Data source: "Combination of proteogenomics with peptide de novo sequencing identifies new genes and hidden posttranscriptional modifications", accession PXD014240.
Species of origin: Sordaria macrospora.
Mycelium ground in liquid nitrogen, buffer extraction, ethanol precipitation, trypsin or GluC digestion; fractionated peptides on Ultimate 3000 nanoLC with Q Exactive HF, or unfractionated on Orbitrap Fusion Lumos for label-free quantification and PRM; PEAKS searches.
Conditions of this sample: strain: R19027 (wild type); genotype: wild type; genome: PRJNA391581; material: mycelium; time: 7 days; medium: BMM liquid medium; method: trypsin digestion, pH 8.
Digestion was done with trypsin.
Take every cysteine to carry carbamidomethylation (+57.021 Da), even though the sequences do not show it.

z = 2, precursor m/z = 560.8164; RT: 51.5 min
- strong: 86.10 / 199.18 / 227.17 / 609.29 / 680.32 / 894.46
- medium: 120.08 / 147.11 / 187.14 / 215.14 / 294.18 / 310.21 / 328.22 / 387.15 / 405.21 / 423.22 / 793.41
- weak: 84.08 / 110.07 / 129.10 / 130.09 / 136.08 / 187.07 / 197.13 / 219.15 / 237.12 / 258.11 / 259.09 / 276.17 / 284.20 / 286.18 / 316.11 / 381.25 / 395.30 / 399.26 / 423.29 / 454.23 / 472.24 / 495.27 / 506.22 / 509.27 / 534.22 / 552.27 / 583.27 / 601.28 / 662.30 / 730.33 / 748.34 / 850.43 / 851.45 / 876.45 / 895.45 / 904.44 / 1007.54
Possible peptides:
- LITLAGEEFK (prob. 99%)
Modified residues: none
Chemical formula: C52H85N11O16
Bond coverage: 9 of 9
Species: Sordaria macrospora
Measured neutral mass: 1119.618 Da
What each peak is: immonium K-17 (84.08), immonium L/I (86.10), immonium F (120.08), y1-18 (129.10), y1-17 (130.09), y1 (147.11), int. GE (187.07), int. IT-28 (187.14), int. IT-18 (197.13), a2 (199.18), int. IT (215.14), b2 (227.17), int. AGE (258.11), int. EE (259.09), y2-18 (276.17), int. TLA (286.18), y2 (294.18), b3-18 (310.21), int. GEE (316.11), b3 (328.22), int. AGEE (387.15), int. ITLA (399.26), y3-18 (405.21), y3 (423.22), b4-18 (423.29), y9-18^2+ (495.27), y4 (552.27), y5 (609.29), y6 (680.32), y7 (793.41), y8-18 (876.45), y8 (894.46), y9 (1007.54)